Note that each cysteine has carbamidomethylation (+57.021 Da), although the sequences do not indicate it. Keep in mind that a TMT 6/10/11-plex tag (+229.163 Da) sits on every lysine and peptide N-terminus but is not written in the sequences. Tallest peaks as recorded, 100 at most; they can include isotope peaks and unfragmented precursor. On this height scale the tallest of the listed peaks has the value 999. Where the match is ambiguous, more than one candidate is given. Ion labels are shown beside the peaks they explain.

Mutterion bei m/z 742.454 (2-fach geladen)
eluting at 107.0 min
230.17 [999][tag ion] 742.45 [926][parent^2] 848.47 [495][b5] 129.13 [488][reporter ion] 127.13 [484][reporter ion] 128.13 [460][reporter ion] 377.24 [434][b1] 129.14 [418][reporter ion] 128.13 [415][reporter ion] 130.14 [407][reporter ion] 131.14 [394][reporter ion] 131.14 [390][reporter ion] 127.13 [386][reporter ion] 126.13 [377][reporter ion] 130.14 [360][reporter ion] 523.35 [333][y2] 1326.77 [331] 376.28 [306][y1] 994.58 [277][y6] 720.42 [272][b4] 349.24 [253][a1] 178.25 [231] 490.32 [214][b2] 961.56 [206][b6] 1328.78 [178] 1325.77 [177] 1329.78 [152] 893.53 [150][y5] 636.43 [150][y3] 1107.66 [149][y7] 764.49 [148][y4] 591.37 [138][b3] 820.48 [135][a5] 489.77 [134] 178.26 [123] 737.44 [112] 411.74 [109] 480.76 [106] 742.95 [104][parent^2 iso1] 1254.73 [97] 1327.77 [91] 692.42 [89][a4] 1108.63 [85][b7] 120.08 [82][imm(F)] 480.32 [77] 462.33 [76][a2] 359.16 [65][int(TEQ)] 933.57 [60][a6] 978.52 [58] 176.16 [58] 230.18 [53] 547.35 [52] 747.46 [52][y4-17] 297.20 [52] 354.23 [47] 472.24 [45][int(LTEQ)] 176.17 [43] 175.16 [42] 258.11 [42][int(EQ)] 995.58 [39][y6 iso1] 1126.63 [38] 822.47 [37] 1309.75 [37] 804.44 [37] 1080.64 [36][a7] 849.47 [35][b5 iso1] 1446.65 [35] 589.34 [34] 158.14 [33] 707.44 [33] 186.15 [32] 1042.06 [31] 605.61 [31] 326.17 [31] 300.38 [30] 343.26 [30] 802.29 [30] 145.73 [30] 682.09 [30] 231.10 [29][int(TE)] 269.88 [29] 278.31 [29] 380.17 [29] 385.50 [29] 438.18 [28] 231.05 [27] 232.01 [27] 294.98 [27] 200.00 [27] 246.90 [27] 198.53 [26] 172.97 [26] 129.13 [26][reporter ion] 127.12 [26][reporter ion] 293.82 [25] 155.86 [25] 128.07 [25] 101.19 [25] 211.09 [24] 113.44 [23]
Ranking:
1. FLTEQIFK (0.99)
Elemental formula: C66[13C]8H116N12[15N]2O17
Matched intensity: 77%
Bonds covered: 7 of 7
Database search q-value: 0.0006
Species: Desulfitobacterium hafniense
Measured neutral mass: 1482.893 Da
Residues the ladder does not order: none

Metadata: Species of origin: Desulfitobacterium hafniense DCB-2. Sample details: strain: DCB-2; material: cells; extract: OFF-Gel peptide fraction; fraction: 03. Proteins were subjected to digestion with trypsin. MS instrument: Orbitrap Fusion Lumos | fragmentation: HCD.